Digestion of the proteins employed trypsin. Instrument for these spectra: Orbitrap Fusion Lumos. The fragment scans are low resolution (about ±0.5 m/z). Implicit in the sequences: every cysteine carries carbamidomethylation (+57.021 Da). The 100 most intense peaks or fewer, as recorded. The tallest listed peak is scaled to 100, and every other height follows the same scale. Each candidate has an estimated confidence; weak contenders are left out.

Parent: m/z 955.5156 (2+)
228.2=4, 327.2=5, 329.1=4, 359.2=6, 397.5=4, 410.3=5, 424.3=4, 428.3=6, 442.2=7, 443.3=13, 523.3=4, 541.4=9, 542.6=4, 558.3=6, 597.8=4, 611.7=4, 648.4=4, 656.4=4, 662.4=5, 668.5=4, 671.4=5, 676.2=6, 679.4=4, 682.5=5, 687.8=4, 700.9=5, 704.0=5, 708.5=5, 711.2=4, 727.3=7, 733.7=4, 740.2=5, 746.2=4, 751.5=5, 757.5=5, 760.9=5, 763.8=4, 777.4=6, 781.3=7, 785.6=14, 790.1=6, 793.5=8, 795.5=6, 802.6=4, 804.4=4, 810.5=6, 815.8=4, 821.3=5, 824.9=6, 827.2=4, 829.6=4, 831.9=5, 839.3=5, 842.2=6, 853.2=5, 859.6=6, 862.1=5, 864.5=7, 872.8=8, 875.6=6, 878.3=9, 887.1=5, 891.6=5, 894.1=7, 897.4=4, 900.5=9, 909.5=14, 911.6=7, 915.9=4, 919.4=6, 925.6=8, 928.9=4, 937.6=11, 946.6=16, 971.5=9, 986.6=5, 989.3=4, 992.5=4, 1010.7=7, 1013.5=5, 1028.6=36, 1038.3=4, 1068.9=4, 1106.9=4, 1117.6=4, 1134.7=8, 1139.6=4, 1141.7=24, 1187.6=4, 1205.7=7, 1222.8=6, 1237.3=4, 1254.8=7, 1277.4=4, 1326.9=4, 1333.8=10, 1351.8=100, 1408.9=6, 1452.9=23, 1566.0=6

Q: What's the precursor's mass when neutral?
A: First m/z − 1.00728, then × 2: 1909.017 Da.

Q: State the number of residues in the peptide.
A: The peptide has 20 residues.

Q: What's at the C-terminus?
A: Residue: lysine (K).

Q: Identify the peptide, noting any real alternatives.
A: VSSALTPILGADNLDGPAAK (confident, 99%)

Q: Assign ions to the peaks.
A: 443.3 (y5), 558.3 (y6), 671.4 (y7), 785.6 (y8), 900.5 (y9), 971.5 (y10), 1028.6 (y11), 1141.7 (y12), 1254.8 (y13), 1351.8 (y14), 1452.9 (y15), 1566.0 (y16), 656.4 (b7), 1333.8 (y14-H2O), 327.2 (b4-H2O), 751.5 (b8-H2O), 1222.8 (b13-NH3), 541.4 (b6-H2O or y6-NH3), 946.6 (precursor-H2O++)

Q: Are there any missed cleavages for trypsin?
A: Missed cleavages: none.

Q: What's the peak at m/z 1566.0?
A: m/z 1566.0: y16, the last 16 residues (LTPILGADNLDGPAAK), charge 1+.

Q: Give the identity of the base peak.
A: The ion at m/z 1351.8 is y14, corresponding to the last 14 residues (PILGADNLDGPAAK), charge 1+.